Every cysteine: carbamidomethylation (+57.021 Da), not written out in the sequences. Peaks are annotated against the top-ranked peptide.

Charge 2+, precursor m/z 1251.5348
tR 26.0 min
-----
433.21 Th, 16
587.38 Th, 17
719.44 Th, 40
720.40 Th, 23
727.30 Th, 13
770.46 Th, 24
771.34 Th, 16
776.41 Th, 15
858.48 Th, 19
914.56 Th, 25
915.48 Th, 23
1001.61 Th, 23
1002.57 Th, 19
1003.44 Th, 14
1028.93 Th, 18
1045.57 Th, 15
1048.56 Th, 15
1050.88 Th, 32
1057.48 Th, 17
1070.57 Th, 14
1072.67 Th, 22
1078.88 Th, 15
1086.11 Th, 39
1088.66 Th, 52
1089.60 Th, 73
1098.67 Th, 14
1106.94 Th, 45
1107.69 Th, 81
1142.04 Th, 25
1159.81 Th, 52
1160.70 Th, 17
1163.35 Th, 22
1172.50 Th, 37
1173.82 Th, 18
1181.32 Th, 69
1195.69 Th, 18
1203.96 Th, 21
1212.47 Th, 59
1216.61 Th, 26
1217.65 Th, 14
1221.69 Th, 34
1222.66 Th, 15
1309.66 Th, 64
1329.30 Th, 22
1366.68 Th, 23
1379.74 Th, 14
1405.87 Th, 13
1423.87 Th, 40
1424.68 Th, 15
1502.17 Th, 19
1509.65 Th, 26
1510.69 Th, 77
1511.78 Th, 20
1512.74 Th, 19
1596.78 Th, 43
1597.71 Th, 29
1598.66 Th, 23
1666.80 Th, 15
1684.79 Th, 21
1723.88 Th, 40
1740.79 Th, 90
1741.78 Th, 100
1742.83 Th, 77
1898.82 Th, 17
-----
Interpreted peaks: nothing assigned
Possible sequences: unknown

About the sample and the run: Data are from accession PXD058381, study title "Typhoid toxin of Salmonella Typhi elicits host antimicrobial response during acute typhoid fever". The analysed material came from Homo sapiens. Sample conditions: material: blood plasma, immunodepleted of 14 abundant proteins. The digesting enzyme was trypsin. Acquisition: CID on LTQ Orbitrap Elite. Expect fragment mass errors of up to 0.5 m/z.